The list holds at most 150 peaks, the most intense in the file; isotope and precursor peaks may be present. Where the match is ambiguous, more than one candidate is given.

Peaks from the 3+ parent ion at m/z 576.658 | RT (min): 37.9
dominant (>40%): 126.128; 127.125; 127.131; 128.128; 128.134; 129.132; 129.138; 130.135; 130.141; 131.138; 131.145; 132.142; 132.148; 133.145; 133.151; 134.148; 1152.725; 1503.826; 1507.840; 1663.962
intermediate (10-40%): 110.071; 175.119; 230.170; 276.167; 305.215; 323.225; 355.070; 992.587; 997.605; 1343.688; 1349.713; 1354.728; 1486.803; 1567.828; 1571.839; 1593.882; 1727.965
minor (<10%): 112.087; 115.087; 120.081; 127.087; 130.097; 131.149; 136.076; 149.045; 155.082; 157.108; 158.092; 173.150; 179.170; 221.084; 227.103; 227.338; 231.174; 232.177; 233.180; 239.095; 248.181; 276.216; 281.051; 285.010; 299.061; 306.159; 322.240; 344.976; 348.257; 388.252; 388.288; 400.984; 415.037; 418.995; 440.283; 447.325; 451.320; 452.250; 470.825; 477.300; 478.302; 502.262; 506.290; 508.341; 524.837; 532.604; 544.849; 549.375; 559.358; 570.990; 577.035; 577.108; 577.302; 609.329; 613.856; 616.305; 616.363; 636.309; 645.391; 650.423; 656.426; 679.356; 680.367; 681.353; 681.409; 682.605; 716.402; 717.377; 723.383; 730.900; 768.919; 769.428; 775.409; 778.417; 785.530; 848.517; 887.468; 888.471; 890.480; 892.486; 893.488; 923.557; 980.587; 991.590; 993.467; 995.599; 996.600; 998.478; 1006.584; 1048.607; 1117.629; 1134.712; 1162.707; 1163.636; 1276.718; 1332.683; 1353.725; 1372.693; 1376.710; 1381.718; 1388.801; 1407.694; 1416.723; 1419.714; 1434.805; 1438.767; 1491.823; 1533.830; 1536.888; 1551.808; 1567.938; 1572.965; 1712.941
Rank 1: (tmtpro)-M(ox)LDK(tmtpro)NPETR (90%)
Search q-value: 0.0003
From protein: Calcium/calmodulin-dependent protein kinase kinase 1 (Camkk1, P97756)
Location: 389-397
Organism: Rattus norvegicus
Observed mass: 1726.952 Da
Residues whose order the peaks leave open: P6-E7
Explained peaks:
112.09: imm(R-NH3)
126.13: tag reporter
127.13: tag reporter
127.13: tag reporter
128.13: tag reporter
128.13: tag reporter
129.13: tag reporter
129.14: tag reporter
130.14: tag reporter
130.14: tag reporter
131.14: tag reporter
131.15: tag reporter
131.15: tag reporter
132.14: tag reporter
132.15: tag reporter
133.15: tag reporter
133.15: tag reporter
134.15: tag reporter
157.11: y1-H2O
158.09: y1-NH3
175.12: y1
276.17: y2
305.22: cleaved tag
452.25: b1
502.26: y4
613.86: b5++
616.31: y5
616.36: b3-CH4SO
680.37: b3
768.92: b8-NH3++
1048.61: y6
1162.71: b5-CH4SO
1163.64: y7
1276.72: y8
1388.80: b7-CH4SO
1727.97: parent

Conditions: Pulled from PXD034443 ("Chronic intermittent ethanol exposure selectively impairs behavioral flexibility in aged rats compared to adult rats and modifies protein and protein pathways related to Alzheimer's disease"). Organism of origin: Rattus norvegicus. The digestion used trypsin. Which instrument? Q Exactive HF.